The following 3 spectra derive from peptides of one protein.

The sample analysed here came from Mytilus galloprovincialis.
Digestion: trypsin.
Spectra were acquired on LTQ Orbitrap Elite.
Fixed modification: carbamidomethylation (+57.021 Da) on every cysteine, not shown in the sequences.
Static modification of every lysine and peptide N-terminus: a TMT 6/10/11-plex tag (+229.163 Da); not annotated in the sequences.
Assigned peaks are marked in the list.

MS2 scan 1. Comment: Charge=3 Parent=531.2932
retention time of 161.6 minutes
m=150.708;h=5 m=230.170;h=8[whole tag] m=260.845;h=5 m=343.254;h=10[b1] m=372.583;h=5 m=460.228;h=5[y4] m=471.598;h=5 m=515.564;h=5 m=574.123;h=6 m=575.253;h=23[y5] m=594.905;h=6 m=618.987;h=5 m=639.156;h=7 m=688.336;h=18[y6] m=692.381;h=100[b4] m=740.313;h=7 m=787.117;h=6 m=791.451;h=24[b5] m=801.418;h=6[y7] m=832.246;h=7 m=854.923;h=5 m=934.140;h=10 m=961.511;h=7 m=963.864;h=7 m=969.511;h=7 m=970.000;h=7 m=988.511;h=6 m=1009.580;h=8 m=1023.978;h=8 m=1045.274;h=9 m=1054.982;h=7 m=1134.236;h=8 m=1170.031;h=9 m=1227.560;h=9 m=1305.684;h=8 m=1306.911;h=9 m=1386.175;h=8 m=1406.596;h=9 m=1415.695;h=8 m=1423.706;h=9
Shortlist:
- LFSDVLIDNGNR, probability 99%

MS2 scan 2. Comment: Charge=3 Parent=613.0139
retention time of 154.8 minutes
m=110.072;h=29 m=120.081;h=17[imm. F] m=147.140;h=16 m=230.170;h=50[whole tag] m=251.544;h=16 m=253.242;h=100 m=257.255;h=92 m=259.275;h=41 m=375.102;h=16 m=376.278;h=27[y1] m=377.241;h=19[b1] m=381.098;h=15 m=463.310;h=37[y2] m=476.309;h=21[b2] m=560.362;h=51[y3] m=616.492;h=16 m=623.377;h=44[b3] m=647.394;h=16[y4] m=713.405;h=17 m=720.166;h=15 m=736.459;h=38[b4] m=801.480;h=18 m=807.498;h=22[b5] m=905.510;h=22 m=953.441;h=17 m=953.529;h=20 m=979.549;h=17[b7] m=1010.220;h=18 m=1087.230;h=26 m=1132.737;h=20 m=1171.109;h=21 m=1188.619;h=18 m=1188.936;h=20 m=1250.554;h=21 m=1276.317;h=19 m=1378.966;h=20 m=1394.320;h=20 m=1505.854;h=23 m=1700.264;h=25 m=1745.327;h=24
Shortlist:
- FVFLAGDNPSPSK, probability 99%

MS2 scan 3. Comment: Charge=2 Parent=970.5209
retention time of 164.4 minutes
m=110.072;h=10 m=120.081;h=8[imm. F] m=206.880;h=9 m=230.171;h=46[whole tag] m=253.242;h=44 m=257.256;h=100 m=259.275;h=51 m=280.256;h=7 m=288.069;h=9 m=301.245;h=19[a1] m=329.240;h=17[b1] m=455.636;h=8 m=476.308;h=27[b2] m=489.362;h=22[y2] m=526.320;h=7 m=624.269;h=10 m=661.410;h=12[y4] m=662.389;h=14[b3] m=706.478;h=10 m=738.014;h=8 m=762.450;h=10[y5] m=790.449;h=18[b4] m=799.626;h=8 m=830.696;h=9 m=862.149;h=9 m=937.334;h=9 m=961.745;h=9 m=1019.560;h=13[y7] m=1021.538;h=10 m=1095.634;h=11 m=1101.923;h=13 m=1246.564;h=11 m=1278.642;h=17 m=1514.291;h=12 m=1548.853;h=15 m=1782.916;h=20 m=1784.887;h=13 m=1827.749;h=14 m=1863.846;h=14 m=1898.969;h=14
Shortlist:
- VFWQMQETGDLK, probability 99%

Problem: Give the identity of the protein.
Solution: protein-glutamine gamma-glutamyltransferase (AM593_04064, A0A3L5TTZ8).

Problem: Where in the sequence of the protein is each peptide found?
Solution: LFSDVLIDNGNR (25-36), FVFLAGDNPSPSK (129-141), VFWQMQETGDLK (468-479).

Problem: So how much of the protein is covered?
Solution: That is 37 of 546 residues, so 7%.